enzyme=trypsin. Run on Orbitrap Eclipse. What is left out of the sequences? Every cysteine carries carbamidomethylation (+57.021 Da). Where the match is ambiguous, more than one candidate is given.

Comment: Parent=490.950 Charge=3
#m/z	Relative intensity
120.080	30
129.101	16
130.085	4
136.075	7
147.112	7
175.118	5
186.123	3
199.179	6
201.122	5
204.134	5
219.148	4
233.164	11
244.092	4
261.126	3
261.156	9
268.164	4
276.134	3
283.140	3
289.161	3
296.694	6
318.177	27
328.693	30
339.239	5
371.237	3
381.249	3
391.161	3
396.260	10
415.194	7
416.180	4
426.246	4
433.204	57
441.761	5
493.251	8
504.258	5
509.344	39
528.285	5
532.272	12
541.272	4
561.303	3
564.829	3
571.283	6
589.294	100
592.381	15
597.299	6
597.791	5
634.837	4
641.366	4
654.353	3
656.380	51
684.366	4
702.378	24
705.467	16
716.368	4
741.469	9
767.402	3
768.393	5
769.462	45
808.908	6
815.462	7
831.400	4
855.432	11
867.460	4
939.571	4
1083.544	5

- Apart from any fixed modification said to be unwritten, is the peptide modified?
  Yep: oxidation on M6 and deamidation on N11.

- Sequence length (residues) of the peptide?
  Number of residues: 15.

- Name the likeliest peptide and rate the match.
  KPAVIM(ox)IIGVN(deam)GGGK 99%

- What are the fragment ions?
  129.101: y1-18
130.085: y1-17
147.112: y1
186.123: y2-18
204.134: y2
261.126: int IM(ox)
261.156: y3
268.164: int PAV
318.177: y4
328.693: b6(2+)
381.249: int PAVI
396.260: b4
416.180: y5-17
433.204: y5
509.344: b5
528.285: int PAVIM(ox)
532.272: y6
589.294: y7
592.381: b6-64
641.366: int PAVIM(ox)I
654.353: b14-17(2+)
656.380: b6
702.378: y8
705.467: b7-64
741.469: a7
769.462: b7
815.462: y9
939.571: b9

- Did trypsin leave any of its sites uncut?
  No missed sites.

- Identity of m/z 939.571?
  The signal at m/z 939.571 is annotated b9: the first 9 residues (KPAVIMIIG), charge 1+.